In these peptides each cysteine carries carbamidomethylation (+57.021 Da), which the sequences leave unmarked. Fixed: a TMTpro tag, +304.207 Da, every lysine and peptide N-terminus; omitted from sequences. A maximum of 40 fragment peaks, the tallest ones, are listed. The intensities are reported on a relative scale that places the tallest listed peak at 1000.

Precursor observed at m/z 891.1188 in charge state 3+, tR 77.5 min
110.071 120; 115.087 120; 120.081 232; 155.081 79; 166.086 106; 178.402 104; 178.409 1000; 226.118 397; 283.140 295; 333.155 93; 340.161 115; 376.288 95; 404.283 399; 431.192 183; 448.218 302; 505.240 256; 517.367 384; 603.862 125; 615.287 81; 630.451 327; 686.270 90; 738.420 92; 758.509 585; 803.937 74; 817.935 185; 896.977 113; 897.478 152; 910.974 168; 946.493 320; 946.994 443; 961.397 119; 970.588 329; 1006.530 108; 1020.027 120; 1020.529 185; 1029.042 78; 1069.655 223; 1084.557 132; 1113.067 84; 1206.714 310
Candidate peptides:
  VILQPDVHPGNCWAFQGPQGF: very high, 99%
Modified residues: only the fixed ones | Calculated mass: 2670.3338 Da | Error: +0.3 ppm | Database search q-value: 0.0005 | Organism: Homo sapiens | Cleavage: one end was not made by the enzyme
Peak assignments: 110.07 immonium H | 120.08 immonium F | 155.08 int(PG) | 166.09 y1+ | 226.12 int(QP) | 283.14 int(QGP) | 333.16 y3-H2O+ | 340.16 int(GPQG) | 376.29 a1+ | 404.28 b1+ | 431.19 y4-NH3+ | 448.22 y4+ | 505.24 y5+ | 517.37 b2+ | 603.86 b8++ | 630.45 b3+ | 686.27 int(PGNCWA) | 758.51 b4+ | 817.94 b12++ | 910.97 b13++ | 946.49 b14++ | 946.99 b14++ M+1 | 970.59 b6+ | 1020.03 b15++ | 1020.53 b15++ M+1 | 1069.66 b7+ | 1206.71 b8+

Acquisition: This sample is of Homo sapiens origin. Cleaved with trypsin. Fragmentation by HCD; spectra measured on Orbitrap Fusion Lumos.